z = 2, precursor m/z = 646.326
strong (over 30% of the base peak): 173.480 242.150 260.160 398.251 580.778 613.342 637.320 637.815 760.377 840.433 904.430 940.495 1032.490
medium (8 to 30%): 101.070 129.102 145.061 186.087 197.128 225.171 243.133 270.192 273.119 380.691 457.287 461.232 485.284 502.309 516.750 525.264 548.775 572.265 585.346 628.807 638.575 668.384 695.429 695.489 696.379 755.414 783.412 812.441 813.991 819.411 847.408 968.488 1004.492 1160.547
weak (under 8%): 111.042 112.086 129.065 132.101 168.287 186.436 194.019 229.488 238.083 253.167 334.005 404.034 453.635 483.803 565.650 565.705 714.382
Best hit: RLQSQM[+15.9949]SGQQL, near certain, 99%
Chemical formula: C51H90N18O19S
Explained intensity: 73%
Backbone bonds with an ion: 9 of 10
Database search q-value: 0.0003
Observed mass: 1290.637 Da
Marked peaks:
132.101: y1
260.160: y2
270.192: b2
398.251: b3
485.284: b4
613.342: b5
760.377: b6
380.691: b6^2
847.408: b7
904.430: b8
1032.490: b9
516.750: b9^2
1160.547: b10
580.778: b10^2
242.150: y2-H2O
243.133: y2-NH3
253.167: b2-NH3
696.379: b6-CH4SO
783.412: b7-CH4SO
840.433: b8-CH4SO
968.488: b9-CH4SO
572.265: b10-NH3^2
457.287: a4
585.346: a5
819.411: a7
1004.492: a9
637.320: p-H2O^2
637.815: p-NH3^2
145.061: int SG
186.087: int GQ
273.119: int SGQ
101.070: immonium Q
112.086: immonium R-NH3

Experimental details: Sample organism: Homo sapiens. Note that the peptides were measured with no protease digestion. Measured on Orbitrap Fusion (HCD).